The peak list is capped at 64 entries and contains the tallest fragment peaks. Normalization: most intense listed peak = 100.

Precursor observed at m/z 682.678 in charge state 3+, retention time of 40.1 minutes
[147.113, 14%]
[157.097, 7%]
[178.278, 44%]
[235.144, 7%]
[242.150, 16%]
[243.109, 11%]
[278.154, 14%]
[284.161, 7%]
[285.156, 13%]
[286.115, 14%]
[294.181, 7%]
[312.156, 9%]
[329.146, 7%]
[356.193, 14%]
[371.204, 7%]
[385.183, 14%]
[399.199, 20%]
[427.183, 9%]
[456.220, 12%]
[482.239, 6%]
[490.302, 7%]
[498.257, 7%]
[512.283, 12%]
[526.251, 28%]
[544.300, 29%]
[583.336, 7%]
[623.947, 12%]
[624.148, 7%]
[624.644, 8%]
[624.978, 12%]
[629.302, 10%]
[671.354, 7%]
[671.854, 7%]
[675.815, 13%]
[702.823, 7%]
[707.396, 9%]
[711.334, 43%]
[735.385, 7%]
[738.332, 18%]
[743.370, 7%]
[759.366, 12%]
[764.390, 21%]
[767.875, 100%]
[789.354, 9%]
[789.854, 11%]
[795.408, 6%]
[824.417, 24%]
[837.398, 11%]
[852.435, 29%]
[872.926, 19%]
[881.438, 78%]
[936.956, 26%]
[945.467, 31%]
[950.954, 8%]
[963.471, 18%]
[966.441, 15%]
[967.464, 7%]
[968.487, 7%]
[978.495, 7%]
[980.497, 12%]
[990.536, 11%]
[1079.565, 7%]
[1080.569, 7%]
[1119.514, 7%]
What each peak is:
* 147.113 = y(1)
* 157.097 = b(1)
* 243.109 = QN internal
* 278.154 = y(2)
* 285.156 = b(2)
* 356.193 = QNI internal
* 371.204 = a(3)
* 399.199 = b(3)
* 512.283 = b(4)
* 675.815 = y(11) 2+
* 702.823 = y(12)-NH3 2+
* 711.334 = y(12) 2+
* 759.366 = y(13)-NH3 2+
* 767.875 = y(13) 2+
* 824.417 = y(14) 2+
* 872.926 = y(15)-NH3 2+
* 881.438 = y(15) 2+
* 936.956 = y(16)-NH3 2+
* 945.467 = y(16) 2+
Shortlist: {"[+43.0058]-LQNIIASRATQYNHDMK": "good, 85%", "something unlisted": "speculative, 15%"}
Modified residues: carbamylation on the N-terminus
Elemental formula: C86H140N28O28S
Calculated mass: 2045.0113 Da
Matched intensity: 47%
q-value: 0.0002
From protein: Afadin- and alpha-actinin-binding protein (SSX2IP, Q9Y2D8)
Species: Homo sapiens

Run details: Species in the dataset: Homo sapiens and Mus musculus. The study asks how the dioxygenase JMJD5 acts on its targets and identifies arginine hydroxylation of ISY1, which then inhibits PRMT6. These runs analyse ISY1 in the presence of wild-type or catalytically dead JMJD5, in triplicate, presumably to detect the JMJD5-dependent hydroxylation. Recorded for this sample: genotype: JMJD5 wild type. Enzyme: trypsin. For these measurements the instrument was Orbitrap Fusion Lumos and fragmentation was done by HCD.